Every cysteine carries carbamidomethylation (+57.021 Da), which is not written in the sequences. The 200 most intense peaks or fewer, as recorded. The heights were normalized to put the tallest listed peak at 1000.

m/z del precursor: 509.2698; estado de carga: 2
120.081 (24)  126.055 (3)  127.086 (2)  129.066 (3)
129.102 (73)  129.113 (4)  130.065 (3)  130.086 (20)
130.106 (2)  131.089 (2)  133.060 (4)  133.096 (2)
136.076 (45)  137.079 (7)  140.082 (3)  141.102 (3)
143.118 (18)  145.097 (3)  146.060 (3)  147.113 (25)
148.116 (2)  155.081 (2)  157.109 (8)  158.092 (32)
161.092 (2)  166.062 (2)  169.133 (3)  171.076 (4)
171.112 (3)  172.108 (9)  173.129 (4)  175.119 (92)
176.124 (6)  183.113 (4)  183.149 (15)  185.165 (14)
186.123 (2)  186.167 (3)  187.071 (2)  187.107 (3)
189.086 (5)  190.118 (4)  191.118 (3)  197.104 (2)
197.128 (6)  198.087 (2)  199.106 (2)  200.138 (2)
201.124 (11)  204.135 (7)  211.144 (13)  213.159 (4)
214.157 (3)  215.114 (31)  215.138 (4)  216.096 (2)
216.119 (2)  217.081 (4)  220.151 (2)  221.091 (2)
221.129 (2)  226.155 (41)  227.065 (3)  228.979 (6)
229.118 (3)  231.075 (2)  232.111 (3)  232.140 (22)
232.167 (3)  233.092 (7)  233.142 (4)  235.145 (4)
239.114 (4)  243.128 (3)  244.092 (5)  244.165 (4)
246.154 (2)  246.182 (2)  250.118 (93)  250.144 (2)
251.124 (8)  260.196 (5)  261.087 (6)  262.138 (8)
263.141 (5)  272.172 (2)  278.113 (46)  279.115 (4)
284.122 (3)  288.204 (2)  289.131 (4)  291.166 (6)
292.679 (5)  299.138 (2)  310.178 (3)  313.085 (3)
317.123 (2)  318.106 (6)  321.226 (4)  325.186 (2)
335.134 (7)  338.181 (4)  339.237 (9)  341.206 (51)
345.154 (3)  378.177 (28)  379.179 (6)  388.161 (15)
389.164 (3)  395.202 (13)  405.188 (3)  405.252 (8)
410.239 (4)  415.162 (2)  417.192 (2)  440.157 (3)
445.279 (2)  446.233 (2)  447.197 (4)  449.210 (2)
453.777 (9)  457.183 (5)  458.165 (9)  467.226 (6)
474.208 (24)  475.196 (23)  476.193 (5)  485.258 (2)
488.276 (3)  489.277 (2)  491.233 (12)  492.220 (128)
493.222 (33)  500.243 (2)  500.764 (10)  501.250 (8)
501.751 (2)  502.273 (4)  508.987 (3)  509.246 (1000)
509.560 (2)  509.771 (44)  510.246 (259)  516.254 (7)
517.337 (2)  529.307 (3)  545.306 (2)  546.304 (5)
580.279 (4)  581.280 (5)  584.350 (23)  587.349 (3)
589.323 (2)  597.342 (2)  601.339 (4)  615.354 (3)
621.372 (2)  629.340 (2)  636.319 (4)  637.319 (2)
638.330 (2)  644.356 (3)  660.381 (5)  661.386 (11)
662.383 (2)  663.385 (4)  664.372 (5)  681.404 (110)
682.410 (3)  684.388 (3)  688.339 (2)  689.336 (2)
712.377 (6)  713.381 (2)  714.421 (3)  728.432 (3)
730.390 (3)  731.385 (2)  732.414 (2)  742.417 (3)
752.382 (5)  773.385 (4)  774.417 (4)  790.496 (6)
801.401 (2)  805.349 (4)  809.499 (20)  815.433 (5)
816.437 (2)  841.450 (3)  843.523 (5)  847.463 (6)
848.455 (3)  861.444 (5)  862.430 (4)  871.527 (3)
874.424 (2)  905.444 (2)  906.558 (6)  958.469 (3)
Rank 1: RMEVPVMR
Match confidence: very strong
Mods: none | Chemical formula: C42H76N14O11S2 | Monoisotopic mass: 1016.5259 Da | Error: -0.9 ppm | Bond coverage: 6 of 7 | Precursor neutral mass: 1016.525 Da | Order taken from the database: P5-V6
Ion assignments:
129.113 a1
157.109 y1-H2O
158.092 y1-NH3
175.119 y1
176.124 y1 M+1
243.128 y4-NH3++
250.118 b4-NH3++
289.131 y2-NH3
417.192 b3
485.258 y4-NH3
500.764 parent-NH3++
502.273 y4
516.254 b4
601.339 y5
712.377 b6
713.381 b6 M+1
730.390 y6
861.444 y7

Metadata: Recorded for this sample: organism: Metallosphaera javensis; material: whole cells; treatment: none (host monoculture). The protein sample was treated with trypsin for digestion. Peptides were fragmented with HCD and the spectra were recorded on Orbitrap Exploris 480.